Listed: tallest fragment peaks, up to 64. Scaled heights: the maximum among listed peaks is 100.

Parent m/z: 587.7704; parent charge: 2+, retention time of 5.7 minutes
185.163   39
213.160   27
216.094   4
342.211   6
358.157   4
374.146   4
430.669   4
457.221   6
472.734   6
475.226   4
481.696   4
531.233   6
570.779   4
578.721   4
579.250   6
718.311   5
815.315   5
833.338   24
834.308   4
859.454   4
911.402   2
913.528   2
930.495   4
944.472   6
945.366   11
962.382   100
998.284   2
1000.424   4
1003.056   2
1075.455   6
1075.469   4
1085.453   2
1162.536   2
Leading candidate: VLEDENGENR
Certainty: secure, 99%
Elemental formula: C46H75N15O21
Calculated monoisotopic mass: 1173.5262 Da
Cleavages seen: 6 of 9
Neutral mass: 1173.526 Da
Order taken from the database: E5-N6, G7-N9
Peaks accounted for:
  475.226 y(4)+
  718.311 y(6)+
  833.338 y(7)+
  962.382 y(8)+
  481.696 y(8)++
  1075.469 y(9)+
  213.160 b(2)+
  1000.424 b(9)+
  185.163 a(2)+

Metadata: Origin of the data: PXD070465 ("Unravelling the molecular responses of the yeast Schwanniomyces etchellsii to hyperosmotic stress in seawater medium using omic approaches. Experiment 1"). Experimental condition: organism: Schwanniomyces etchellsii; strain: CECT 11406; material: yeast cells. Digest: trypsin. Which instrument? TripleTOF 6600+.